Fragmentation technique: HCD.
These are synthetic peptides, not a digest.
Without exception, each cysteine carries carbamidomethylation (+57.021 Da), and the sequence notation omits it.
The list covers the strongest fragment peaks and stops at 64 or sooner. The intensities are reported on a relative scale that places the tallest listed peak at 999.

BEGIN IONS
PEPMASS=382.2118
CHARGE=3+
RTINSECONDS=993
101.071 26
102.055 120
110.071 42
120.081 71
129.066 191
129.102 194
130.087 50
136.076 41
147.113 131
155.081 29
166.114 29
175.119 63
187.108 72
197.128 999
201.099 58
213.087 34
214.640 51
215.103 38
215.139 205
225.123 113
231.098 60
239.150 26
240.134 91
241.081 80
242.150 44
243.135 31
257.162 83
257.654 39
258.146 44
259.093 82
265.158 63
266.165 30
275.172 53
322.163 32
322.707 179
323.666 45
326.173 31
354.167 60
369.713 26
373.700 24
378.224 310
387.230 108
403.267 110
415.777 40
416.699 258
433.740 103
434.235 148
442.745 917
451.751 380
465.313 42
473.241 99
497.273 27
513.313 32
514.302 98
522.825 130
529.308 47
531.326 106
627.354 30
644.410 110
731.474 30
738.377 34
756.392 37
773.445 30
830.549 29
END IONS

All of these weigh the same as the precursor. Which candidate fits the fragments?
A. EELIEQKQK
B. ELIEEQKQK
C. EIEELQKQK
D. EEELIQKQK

C, EIEELQKQK. Count the b and y ions that match: 8 for A, 7 for B, 11 for C and 8 for D.

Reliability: confident
Fragment assignments:
442.745: y7-H2O^2
451.751: y7^2
378.224: y6-H2O^2
215.139: a2
129.102: y1-H2O
322.707: y5^2
147.113: y1
102.055: a1
225.123: b2-H2O
403.267: y3
644.410: y5
387.230: y6^2
531.326: y4
514.302: y4-NH3
257.162: y2-H2O
259.093: internal-EE
241.081: internal-EE-H2O
231.098: internal-EE-CO
354.167: b3-H2O
275.172: y2
130.087: y1-NH3
242.150: internal-LQ
258.146: y2-NH3
257.654: y4-NH3^2
513.313: y4-H2O
243.135: b2
773.445: y6
266.165: y4^2
101.071: imm(Q)